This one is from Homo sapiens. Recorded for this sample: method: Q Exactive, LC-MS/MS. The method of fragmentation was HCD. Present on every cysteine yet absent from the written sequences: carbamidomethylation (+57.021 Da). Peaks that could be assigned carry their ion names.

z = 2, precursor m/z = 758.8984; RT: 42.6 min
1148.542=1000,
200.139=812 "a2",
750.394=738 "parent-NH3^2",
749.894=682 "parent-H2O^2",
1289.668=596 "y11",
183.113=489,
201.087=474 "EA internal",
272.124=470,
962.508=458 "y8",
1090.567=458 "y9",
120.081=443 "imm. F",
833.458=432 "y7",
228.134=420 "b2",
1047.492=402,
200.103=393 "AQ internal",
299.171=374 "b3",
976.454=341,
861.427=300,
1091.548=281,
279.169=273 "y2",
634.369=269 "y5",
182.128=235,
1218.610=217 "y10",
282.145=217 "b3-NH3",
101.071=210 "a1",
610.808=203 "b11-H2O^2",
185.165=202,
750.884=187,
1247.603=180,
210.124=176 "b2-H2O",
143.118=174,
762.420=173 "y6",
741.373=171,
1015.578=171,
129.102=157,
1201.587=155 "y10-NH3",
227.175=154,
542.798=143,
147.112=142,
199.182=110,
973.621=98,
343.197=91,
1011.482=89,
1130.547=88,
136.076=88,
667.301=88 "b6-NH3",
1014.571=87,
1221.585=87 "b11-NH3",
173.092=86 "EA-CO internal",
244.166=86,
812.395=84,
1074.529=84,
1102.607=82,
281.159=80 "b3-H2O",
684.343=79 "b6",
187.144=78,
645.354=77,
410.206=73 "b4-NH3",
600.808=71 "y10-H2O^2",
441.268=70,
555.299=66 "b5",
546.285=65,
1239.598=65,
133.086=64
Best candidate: QVAQQEAQRAQFL
Estimated confidence: near certain
Mods: none
Formula: C65H105N21O21
Calculated mass: 1515.7794 Da
Precursor error: +1.9 ppm
Share of listed intensity explained: 57%
Protein match: Prohibitin-2 (PHB2, Q99623)
Residues: 201-213
Organism: Homo sapiens